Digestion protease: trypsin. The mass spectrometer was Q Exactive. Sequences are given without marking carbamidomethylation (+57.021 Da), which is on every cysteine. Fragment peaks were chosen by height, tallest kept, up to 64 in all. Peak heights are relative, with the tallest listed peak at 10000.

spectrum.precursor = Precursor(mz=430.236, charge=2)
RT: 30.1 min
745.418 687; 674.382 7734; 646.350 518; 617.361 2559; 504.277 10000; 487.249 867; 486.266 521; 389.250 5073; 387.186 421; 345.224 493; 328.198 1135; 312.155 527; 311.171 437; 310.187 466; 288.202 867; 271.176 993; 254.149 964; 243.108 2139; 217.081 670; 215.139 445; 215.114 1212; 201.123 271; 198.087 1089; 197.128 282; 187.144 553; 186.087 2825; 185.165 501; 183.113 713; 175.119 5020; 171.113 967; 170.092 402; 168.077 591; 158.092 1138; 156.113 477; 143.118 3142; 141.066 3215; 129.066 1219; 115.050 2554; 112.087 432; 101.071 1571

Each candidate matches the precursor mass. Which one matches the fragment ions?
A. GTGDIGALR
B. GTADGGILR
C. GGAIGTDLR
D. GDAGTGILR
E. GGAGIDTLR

The answer is E. Matched b and y ions by option: 2 for A, 2 for B, 7 for C, 2 for D and 10 for E.

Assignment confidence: very strong, 99%
Peak labels: y1 = 175.119, y2 = 288.202, y3 = 389.250, y4 = 504.277, y5 = 617.361, y6 = 674.382, y7 = 745.418, b2 = 115.050, b3 = 186.087, b4 = 243.108, y2-NH3 = 271.176, y4-H2O = 486.266, y4-NH3 = 487.249, b3-H2O = 168.077, a3 = 158.092, a4 = 215.114, internal-GA-CO = 101.071, internal-GA = 129.066, internal-GI-CO = 143.118, internal-GI = 171.113, internal-TL-CO = 187.144, internal-TL-H2O = 197.128, internal-TL = 215.139, internal-DT = 217.081, internal-GIDT = 387.186, imm. R-NH3 = 112.087